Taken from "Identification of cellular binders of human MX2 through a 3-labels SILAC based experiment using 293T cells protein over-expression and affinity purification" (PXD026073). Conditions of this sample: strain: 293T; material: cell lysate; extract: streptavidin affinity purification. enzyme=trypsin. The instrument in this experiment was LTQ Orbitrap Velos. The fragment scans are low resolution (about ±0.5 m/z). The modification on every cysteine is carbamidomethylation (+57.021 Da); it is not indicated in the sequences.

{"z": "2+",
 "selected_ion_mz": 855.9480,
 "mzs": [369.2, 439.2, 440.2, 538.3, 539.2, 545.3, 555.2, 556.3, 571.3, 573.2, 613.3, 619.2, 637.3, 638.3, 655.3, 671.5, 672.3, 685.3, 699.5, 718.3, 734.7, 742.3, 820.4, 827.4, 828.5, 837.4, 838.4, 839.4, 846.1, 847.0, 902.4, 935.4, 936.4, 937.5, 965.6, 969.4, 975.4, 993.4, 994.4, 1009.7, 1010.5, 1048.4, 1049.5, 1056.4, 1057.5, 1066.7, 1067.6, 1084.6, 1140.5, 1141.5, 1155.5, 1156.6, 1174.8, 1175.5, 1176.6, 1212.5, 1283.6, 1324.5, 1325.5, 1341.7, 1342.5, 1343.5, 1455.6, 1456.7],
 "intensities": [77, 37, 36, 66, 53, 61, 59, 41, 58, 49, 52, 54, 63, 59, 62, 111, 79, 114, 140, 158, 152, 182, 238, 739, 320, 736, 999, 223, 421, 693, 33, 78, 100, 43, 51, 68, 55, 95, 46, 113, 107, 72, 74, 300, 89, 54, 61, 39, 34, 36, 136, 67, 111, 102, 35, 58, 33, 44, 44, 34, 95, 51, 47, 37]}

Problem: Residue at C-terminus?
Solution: K, that is, lysine.

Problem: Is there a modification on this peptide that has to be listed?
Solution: Yes, this peptide carries a heavy SILAC label on K8 and a heavy SILAC label on K15.

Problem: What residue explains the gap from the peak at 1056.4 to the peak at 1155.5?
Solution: Observed difference: 99.1. Matching residue: valine (V). Residue mass: 99.1.

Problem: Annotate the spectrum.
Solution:
369.2 → y3+ +ITK(+8)
571.3 → y5+ +SD
718.3 → y6+ +F
969.4 → y8+ +K(+8)D
1056.4 → y9+ +S
1155.5 → y10+ +V
1283.6 → y11+ +Q
699.5 → y12++ +N
734.7 → y13++ +A
655.3 → b6+
742.3 → b7+ +S
993.4 → b9+ +K(+8)D
1140.5 → b10+ +F
1342.5 → b12+ +SD
1455.6 → b13+ +I
538.3 → b5-H2O+
637.3 → b6-H2O+
975.4 → b9-H2O+
1324.5 → b12-H2O+
1325.5 → b12-NH3+
847.0 → parent-H2O++
994.4 → b9+ iso1
1057.5 → y9+ iso1
1156.6 → y10+ iso1
1343.5 → b12+ iso1
1456.7 → b13+ iso1

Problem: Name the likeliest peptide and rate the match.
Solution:
* ELANQVSK(+8)DFSDITK(+8): 99%

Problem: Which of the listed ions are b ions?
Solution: b6, b7, b9, b10, b12 and b13.